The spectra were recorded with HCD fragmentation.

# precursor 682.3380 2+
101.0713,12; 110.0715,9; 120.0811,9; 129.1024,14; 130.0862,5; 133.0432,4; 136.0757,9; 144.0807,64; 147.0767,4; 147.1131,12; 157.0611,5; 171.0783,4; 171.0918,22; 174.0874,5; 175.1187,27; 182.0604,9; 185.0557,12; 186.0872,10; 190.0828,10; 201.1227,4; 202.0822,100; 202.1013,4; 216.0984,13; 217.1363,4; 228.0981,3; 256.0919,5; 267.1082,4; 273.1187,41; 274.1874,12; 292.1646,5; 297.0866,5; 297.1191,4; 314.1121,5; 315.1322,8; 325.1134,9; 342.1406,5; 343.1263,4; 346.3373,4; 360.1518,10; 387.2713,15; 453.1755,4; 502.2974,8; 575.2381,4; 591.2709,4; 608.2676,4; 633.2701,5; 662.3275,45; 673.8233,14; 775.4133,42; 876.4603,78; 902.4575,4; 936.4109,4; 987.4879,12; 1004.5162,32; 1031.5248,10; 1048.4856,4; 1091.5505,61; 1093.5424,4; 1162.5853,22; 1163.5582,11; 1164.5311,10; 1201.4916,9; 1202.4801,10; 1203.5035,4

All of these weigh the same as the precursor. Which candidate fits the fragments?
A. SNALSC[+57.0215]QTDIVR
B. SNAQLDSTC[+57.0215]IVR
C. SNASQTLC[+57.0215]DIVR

SNASQTLC[+57.0215]DIVR, labeled C. Match counts for b and y ions: 9 for A, 7 for B and 13 for C.

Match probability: 99%
Peak annotations: 202.08 b2, 876.46 y7, 1091.55 y9, 662.33 y5, 775.41 y6, 273.12 b3, 1004.52 y8, 175.12 y1, 1162.59 y10, 387.27 y3, 673.82 precursor-NH3(2+), 216.10 int SQ, 101.07 immonium Q, 274.19 y2, 185.06 b2-NH3, 987.49 y8-NH3, 186.09 int NA, 360.15 b4, 502.30 y4, 256.09 b3-NH3, 342.14 b4-H2O, 174.09 a2, 133.04 immonium C(cam), 343.13 b4-NH3